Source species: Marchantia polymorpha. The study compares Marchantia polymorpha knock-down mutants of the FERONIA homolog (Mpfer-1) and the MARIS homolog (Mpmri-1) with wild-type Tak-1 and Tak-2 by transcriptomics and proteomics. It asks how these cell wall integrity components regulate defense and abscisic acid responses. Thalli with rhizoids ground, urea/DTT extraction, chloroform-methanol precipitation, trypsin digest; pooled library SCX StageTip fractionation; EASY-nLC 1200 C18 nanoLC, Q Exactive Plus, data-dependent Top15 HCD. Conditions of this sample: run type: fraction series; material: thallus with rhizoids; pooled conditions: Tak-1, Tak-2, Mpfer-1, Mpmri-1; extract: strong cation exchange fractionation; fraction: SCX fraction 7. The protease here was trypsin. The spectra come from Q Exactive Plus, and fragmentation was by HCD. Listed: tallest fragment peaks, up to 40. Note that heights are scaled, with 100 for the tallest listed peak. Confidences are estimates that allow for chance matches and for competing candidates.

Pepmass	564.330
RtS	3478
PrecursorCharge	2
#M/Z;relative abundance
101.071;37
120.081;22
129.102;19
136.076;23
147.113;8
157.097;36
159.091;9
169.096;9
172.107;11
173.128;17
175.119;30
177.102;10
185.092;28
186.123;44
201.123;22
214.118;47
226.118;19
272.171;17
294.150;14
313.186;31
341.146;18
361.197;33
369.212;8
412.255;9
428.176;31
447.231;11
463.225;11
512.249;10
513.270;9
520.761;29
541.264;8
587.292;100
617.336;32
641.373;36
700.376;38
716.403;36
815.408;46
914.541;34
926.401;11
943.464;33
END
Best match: NVVVVGLGASGR, 0.99
Calculated monoisotopic mass: 1126.6459 Da
Annotation: 175.119 = y(1), 186.123 = a(2), 214.118 = b(2), 313.186 = b(3), 412.255 = b(4), 447.231 = y(5), 617.336 = y(7), 716.403 = y(8), 914.541 = y(10)
Probable second peptide in the scan: SPQDIPEWR/2 at m/z 564.28, with 185.092 = b(2), 361.197 = y(2), 428.176 = b(4), 541.264 = b(5), 587.292 = y(4), 700.376 = y(5), 815.408 = y(6), 943.464 = y(7)